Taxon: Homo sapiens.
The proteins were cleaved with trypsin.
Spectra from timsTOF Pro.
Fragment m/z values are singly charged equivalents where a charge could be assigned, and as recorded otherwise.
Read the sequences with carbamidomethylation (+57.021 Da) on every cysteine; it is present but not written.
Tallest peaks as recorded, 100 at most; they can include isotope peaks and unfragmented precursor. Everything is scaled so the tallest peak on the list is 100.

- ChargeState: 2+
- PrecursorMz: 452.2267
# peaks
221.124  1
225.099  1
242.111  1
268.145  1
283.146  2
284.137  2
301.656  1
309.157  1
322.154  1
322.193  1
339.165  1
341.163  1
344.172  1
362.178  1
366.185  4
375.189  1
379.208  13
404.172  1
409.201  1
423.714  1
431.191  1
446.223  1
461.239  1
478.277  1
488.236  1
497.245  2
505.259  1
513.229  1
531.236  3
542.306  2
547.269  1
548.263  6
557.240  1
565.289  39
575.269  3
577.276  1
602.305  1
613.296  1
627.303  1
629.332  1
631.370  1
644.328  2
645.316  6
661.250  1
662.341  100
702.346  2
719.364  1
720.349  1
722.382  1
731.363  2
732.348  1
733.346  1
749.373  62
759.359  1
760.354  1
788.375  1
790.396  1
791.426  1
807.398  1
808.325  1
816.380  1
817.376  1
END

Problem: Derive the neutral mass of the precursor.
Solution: 902.439 Da, where the mass equals 2 times (m/z − 1.00728).

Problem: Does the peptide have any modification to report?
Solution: Negative.

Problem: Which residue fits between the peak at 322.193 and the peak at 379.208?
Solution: Between the peaks lies a gap of 57.015, matching glycine (G), for which the residue mass is 57.021.

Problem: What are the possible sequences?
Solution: GPSPWGFR (prob. 99%)

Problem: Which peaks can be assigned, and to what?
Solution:
| m/z | ion |
|---|---|
| 662.341 | y5 |
| 749.373 | y6 |
| 565.289 | y4 |
| 379.208 | y3 |
| 645.316 | y5-NH3 |
| 548.263 | y4-NH3 |
| 366.185 | y6-H2O++ |
| 284.137 | internal-PW |
| 283.146 | y4++ |
| 731.363 | y6-H2O |
| 339.165 | b4 |
| 362.178 | y3-NH3 |
| 242.111 | b3 |
| 322.193 | y2 |
| 341.163 | internal-PWG |
| 375.189 | y6++ |
| 423.714 | y7++ |
| 732.348 | y6-NH3 |

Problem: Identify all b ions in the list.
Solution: b3 and b4.

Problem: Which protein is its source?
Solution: PDZ and LIM domain protein 4 (PDLIM4, P50479), residues 9 to 16.